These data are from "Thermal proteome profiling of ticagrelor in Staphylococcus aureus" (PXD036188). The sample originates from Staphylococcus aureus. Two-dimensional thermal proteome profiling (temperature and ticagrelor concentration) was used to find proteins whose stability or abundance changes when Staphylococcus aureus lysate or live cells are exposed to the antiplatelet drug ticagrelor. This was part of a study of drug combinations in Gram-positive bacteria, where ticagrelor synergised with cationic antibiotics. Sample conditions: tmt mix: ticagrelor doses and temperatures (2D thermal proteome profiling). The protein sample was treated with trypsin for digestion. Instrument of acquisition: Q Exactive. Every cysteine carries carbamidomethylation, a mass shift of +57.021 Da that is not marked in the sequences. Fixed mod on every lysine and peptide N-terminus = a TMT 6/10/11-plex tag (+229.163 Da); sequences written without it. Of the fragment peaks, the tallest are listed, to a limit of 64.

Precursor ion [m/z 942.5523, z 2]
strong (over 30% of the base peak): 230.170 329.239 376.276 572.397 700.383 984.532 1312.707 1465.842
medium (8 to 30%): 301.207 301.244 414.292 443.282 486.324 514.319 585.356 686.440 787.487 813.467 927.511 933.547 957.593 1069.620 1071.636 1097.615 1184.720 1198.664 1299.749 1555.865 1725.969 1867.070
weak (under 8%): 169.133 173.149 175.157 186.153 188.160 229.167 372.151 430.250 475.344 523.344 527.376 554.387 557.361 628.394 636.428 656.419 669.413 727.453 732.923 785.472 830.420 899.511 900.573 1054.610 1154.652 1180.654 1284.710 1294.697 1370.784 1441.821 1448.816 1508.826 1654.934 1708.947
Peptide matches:
  VNAADINGLTNPVK: 99%
Elemental formula: C77[13C]8H144N20[15N]2O25; Calculated monoisotopic mass: 1883.0882 Da; Mass error: +1.0 ppm; Order not fixed by the main ion series: none
Interpreted peaks:
mz,ion
376.28,y1
475.34,y2
572.40,y3
686.44,y4
787.49,y5
900.57,y6
957.59,y7
1071.64,y8
1184.72,y9
1299.75,y10
1370.78,y11
1441.82,y12
1555.87,y13
329.24,b1
443.28,b2
514.32,b3
585.36,b4
700.38,b5
813.47,b6
927.51,b7
984.53,b8
1097.62,b9
1198.66,b10
1312.71,b11
1508.83,b13
554.39,y3-H2O
669.41,y4-NH3
1054.61,y8-NH3
1180.65,b10-H2O
1294.70,b11-H2O
301.24,a1
486.32,a3
557.36,a4
785.47,a6
899.51,a7
1069.62,a9
1284.71,a11
933.55,precursor-H2O(2+)
372.15,internal NAAD
230.17,whole tag